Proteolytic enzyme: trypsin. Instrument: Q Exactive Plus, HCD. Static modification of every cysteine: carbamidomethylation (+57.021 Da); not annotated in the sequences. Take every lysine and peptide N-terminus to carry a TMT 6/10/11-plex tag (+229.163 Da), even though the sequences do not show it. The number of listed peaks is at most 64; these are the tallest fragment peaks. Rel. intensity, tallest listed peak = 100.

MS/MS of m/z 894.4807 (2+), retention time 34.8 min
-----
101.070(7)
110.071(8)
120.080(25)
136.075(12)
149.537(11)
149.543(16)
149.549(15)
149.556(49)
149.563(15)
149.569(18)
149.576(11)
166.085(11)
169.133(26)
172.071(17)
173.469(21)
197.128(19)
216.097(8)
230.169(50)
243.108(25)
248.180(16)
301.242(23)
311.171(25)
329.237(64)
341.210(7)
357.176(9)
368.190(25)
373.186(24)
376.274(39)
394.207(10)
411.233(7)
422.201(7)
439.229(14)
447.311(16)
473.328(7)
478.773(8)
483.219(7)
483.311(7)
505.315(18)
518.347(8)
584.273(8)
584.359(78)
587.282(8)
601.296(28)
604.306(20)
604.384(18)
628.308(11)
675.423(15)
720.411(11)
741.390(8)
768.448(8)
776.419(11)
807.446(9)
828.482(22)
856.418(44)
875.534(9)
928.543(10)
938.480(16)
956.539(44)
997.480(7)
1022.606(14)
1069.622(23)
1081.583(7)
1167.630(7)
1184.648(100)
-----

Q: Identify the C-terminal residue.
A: Phenylalanine, i.e. F.

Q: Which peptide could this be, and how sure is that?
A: VPGTPFQLDPVNGAF
Confidence: 0.99

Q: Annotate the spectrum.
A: 101.070: imm(Q), 120.080: imm(F), 166.085: y1, 230.169: cleaved tag, 243.108: int(NGA), 301.242: a1, 311.171: int(PVN), 329.237: b1, 357.176: int(QLD), 368.190: int(PVNG), 373.186: int(PFQ), 439.229: int(PVNGA), 483.311: b3, 584.359: b4, 587.282: y6-NH3, 601.296: int(PFQLD), 604.306: y6, 628.308: int(PGTPFQ), 828.482: b6, 928.543: a7, 956.539: b7, 1069.622: b8, 1167.630: b9-NH3, 1184.648: b9